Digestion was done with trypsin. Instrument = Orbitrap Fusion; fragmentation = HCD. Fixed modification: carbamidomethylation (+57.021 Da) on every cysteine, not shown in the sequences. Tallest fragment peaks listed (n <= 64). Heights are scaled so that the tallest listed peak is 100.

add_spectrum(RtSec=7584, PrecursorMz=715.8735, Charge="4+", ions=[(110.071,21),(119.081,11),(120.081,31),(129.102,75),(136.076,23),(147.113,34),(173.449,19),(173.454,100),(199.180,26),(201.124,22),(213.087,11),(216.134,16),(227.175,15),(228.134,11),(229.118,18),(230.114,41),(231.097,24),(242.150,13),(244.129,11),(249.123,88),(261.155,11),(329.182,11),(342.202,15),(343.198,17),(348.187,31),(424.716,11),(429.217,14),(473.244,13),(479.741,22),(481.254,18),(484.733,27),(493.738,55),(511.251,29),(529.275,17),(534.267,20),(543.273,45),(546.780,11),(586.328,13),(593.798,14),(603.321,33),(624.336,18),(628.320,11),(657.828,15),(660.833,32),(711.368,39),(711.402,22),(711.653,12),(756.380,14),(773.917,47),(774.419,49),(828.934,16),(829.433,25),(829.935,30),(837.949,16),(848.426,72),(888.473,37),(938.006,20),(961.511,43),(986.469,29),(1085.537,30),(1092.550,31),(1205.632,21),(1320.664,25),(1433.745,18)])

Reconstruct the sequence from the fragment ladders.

A neutral mass of 2859.465 Da follows from the precursor at m/z 715.8735 with charge 4+.

For the y series, read from the C-terminus and start from water plus a proton (19.018):
y1 147.113: +128.095 = K
y2 261.155: +114.042 = N
y3 348.187: +87.032 = S
y4 511.251: +163.064 = Y
y5 624.336: +113.085 = L/I
y6 711.368: +87.032 = S
y7 848.426: +137.058 = H
y8 961.511: +113.085 = L/I
y9 1092.550: +131.039 = M
y10 1205.632: +113.082 = L/I
y11 1320.664: +115.032 = D
y12 1433.745: +113.081 = L/I
Delta (MH+ - last y): 1426.73 = residues not identified by this step

b series from the N-terminal end, starting value H+ (1.007):
b2 216.134: +215.127 = a gap that may be K + S (this step gives no order)
b4 481.254: +265.120 = a gap that may be H + Q (this step gives no order)
b5 628.320: +147.066 = F
b6 756.380: +128.060 = Q
b8 986.469: +230.089 = a gap that may be E + T, or M + V (this step gives no order)
b9 1085.537: +99.068 = V

Given the precursor mass, the b ion at 1085.537 and the y ion at 1433.745 break bonds that are 342.20 apart: a gap that may be R + W (this step gives no order)

Together the steps give [215.127 Da][265.120 Da]FQ[230.089 Da]V[342.20 Da]LDLMLHSLYSNK, with each open stretch written as its mass. L = Leu or Ile.

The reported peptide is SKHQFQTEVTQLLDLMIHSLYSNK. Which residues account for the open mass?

Gap 215.127 -> SK (215.127)
Gap 265.120 -> HQ (265.117)
Gap 230.089 -> TE (230.090)
Gap 342.20 -> TQL (342.190)
The whole peptide comes to 2859.459 Da, against 2859.465 measured.

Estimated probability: 0.99
Matched peaks: y1 (147.113) | y2 (261.155) | y3 (348.187) | y4 (511.251) | y5 (624.336) | y6 (711.368) | y7 (848.426) | y7++ (424.716) | y8 (961.511) | y9 (1092.550) | y9++ (546.780) | y10 (1205.632) | y10++ (603.321) | y11 (1320.664) | y11++ (660.833) | y12 (1433.745) | y13++ (773.917) | y14++ (837.949) | y15++ (888.473) | y16++ (938.006) | b2 (216.134) | b4 (481.254) | b5 (628.320) | b6 (756.380) | b7++ (429.217) | b8 (986.469) | b8++ (493.738) | b9 (1085.537) | b9++ (543.273) | b10++ (593.798) | b11++ (657.828) | y1-H2O (129.102) | y2-NH3 (244.129) | y14-H2O++ (828.934) | y14-NH3++ (829.433) | b8-H2O++ (484.733) | b9-H2O++ (534.267) | internal LL-CO (199.180) | internal VT (201.124) | internal TE-H2O (213.087) | internal LL (227.175) | internal EV (229.118) | internal QT (230.114) | internal TE (231.097) | internal QL (242.150) | internal VTQ (329.182) | internal LLD (342.202) | internal TQL (343.198) | internal LDLM (473.244) | imm H (110.071) | imm F (120.081) | imm Y (136.076) | y13++ isotope (774.419) | y14-NH3++ isotope (829.935)